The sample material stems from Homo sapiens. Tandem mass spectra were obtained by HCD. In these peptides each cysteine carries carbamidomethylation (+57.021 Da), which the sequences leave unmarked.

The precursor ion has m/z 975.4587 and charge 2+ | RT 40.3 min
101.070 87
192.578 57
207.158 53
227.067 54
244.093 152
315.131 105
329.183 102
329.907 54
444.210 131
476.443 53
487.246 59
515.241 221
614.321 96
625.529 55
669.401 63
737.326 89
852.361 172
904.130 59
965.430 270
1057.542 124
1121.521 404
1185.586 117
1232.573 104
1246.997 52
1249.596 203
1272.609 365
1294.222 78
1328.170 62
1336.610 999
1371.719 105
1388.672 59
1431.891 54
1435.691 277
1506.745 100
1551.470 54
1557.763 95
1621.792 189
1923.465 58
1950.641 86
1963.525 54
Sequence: SLQDAVSQGVIDQDM(+15.99)ATR (secure)
Chemical formula: C78H132N24O32S | Calculated monoisotopic mass: 1948.9160 Da | Mass error: -6.8 ppm | Cleavages seen: 9 of 17 | Protein match: Desmoplakin (DSP, P15924) | Location: 2670-2687 | Stretches of unproven order: S1-Q3, G9-V10, Q13-R18
Peak identities: 101.070 [imm Q], 244.093 [internal QD], 315.131 [internal QDA], 329.183 [b3], 444.210 [b4], 515.241 [b5], 614.321 [b6], 737.326 [y6], 852.361 [y7], 965.430 [y8], 1121.521 [y10], 1185.586 [y11-CH4SO], 1232.573 [y11-NH3], 1249.596 [y11], 1336.610 [y12], 1435.691 [y13], 1506.745 [y14], 1557.763 [y15-CH4SO]